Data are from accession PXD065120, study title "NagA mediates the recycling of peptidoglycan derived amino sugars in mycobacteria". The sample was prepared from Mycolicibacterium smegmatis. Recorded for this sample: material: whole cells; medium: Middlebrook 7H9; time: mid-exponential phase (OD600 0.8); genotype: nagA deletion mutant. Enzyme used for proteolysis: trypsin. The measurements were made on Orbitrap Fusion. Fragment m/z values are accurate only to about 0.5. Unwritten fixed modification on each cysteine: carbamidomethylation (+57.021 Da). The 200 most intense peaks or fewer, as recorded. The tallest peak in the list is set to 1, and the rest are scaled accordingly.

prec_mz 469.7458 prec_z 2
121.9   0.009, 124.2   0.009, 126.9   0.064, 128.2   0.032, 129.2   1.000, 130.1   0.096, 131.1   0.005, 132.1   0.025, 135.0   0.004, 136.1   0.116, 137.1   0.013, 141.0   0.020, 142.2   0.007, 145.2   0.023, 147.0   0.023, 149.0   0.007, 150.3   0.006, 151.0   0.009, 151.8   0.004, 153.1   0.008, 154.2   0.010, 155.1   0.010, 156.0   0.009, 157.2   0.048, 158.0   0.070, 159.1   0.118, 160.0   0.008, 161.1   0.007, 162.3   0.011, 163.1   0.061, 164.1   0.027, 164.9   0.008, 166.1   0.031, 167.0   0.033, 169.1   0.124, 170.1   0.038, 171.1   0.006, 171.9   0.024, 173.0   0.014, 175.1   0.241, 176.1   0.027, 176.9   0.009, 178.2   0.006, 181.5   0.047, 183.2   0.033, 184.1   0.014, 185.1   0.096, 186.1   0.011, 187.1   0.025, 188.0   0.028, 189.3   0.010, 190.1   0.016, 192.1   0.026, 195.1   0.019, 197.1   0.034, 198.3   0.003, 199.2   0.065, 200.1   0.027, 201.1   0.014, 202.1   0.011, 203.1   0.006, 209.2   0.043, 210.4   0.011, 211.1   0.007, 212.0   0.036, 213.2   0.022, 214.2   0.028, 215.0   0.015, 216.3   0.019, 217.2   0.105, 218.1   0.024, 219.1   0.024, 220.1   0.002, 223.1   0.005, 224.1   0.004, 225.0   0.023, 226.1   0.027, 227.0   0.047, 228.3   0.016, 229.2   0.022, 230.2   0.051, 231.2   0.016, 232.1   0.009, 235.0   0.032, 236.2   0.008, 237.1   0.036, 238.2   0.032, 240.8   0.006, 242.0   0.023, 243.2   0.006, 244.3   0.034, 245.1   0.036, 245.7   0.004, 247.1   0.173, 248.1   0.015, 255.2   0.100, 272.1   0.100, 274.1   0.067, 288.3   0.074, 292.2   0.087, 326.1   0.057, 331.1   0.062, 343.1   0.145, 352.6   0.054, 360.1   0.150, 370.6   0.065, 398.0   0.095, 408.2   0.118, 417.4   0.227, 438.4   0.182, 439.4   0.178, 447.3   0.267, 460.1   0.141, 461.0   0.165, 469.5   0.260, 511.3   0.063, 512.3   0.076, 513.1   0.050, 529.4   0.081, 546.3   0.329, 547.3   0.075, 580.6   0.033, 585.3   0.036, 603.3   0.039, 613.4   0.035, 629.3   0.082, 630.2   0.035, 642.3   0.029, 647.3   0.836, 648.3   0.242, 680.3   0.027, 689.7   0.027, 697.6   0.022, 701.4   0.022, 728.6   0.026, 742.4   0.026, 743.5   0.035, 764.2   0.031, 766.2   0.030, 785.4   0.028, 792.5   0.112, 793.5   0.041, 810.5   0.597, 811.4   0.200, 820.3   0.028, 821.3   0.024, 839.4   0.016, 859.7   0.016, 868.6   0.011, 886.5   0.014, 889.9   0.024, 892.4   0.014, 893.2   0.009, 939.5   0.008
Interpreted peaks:
647.3,y(5)
810.5,y(6)
546.3,y(4)
648.3,y(5) iso1
175.1,y(1)
811.4,y(6) iso1
461.0,precursor-H2O++
360.1,y(3)
343.1,y(3)-NH3
159.1,imm. W
136.1,imm. Y
792.5,y(6)-H2O
272.1,y(2)-NH3
292.2,b(2)
629.3,y(5)-H2O
547.3,y(4) iso1
274.1,b(2)-H2O
793.5,y(6)-H2O iso1
764.2,b(6)
Interpretation: KYTWANR
Conf.: very strong
Modified residues: none
Formula: C43H63N13O11
Monoisotopic mass: 937.4770 Da
Explained intensity: 38%
Precursor neutral mass: 937.477 Da
Order not fixed by the main ion series: A5-N6